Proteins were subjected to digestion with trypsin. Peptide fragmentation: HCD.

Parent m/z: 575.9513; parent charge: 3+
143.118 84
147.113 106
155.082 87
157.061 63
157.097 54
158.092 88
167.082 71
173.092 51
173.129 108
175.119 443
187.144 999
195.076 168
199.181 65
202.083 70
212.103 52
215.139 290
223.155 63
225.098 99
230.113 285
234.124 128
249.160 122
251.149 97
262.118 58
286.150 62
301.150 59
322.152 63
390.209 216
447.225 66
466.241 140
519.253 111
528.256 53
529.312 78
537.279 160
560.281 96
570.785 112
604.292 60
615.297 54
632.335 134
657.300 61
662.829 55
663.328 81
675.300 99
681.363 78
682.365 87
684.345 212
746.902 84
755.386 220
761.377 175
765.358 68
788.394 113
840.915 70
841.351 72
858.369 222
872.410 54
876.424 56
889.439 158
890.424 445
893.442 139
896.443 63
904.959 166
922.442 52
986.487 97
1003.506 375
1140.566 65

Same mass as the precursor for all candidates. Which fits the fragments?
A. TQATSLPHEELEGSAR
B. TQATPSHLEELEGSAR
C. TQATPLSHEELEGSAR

Option B.

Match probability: 99%
Labelled peaks:
- 890.424: y8
- 175.119: y1
- 1003.506: y9
- 230.113: b2
- 390.209: y4
- 761.377: y7
- 632.335: y6
- 570.785: y10++
- 519.253: y5
- 986.487: y9-NH3
- 158.092: y1-NH3
- 663.328: y12++ iso1
- 1140.566: y10
- 322.152: internal PSH
- 301.150: b3
- 662.829: y12++
- 872.410: y8-H2O
- 212.103: b2-H2O
Another precursor seems to contribute: NFTLDEAGQR (2+), giving b2 262.118, y5 560.281, y6 675.300, y7 788.394, y8 889.439